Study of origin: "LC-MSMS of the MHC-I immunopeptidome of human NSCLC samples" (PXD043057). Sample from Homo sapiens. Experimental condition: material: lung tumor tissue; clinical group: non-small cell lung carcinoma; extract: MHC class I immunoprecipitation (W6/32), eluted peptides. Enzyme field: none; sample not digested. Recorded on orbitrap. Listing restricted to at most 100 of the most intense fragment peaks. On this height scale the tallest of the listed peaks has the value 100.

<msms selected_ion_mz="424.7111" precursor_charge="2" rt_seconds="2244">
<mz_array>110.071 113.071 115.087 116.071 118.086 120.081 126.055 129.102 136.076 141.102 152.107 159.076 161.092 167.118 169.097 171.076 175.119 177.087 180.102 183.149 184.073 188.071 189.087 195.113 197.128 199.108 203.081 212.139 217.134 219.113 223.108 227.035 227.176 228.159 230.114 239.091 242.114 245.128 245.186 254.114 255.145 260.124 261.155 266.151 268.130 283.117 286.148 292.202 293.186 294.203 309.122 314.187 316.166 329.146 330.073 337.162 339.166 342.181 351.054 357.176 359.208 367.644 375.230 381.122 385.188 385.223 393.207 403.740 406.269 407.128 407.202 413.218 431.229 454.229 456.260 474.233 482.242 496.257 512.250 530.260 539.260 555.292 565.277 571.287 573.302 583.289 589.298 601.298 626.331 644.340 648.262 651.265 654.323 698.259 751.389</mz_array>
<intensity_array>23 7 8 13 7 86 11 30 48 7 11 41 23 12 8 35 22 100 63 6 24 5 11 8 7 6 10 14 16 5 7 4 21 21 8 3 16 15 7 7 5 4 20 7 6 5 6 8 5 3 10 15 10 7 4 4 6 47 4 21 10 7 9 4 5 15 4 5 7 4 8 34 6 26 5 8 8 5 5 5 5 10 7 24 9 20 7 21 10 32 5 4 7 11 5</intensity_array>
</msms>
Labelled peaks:
  120.081 immonium F
  159.076 y2-H2O
  161.092 a2
  171.076 b2-H2O
  177.087 y2
  189.087 b2
  230.114 y3-H2O
  242.114 b3-H2O
  260.124 b3
  266.151 int APP
  316.166 int PFA
  339.166 b4-H2O
  342.181 int PPF
  357.176 b4
  413.218 int APPF
  454.229 b5
  474.233 y5-H2O
  571.287 y6-H2O
  573.302 a6
  583.289 b6-H2O
  589.298 y6
  601.298 b6
  654.323 b7-H2O
First choice: TSAPPFASA
How sure: 99%
Could also be: none
Elemental formula: C38H57N9O13
Intensity explained: 43%
Bonds covered: 6 of 8
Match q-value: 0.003
Source protein: Nuclear pore complex protein Nup50 (NUP50, Q9UKX7)
Residues: 95-103
Taxon: Homo sapiens